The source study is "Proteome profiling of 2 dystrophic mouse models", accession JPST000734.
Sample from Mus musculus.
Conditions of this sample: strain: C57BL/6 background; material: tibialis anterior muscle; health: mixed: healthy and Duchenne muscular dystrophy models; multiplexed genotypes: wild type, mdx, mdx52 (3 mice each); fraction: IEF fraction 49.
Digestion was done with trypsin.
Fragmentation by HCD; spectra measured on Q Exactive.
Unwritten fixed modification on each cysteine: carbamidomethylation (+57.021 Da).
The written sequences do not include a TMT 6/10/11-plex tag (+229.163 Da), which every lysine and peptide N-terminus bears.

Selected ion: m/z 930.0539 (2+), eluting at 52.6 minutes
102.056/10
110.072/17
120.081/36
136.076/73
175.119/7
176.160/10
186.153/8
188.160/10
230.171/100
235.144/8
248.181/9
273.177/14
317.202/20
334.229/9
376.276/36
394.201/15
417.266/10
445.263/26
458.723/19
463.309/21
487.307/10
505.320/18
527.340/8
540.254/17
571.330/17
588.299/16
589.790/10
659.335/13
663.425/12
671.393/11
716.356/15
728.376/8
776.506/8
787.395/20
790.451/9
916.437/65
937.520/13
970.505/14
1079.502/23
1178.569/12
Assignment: SQPGELEILSISK
Certainty: firm, 99%
Elemental formula: C77[13C]8H145N17[15N]2O26; Source protein: Titin (Ttn, A2ASS6); Measured neutral mass: 1858.093 Da; Termini: one end was not made by the enzyme; Residues the ladder does not order: P3-E5, L6-E7, S10-I11
Fragment assignments: 230.171 -> cleaved tag; 376.276 -> y1; 445.263 -> b2; 463.309 -> y2; 317.202 -> b1; 970.505 -> b7; 663.425 -> y4; 102.056 -> Imm-E; 417.266 -> a2; 728.376 -> b5; 776.506 -> y5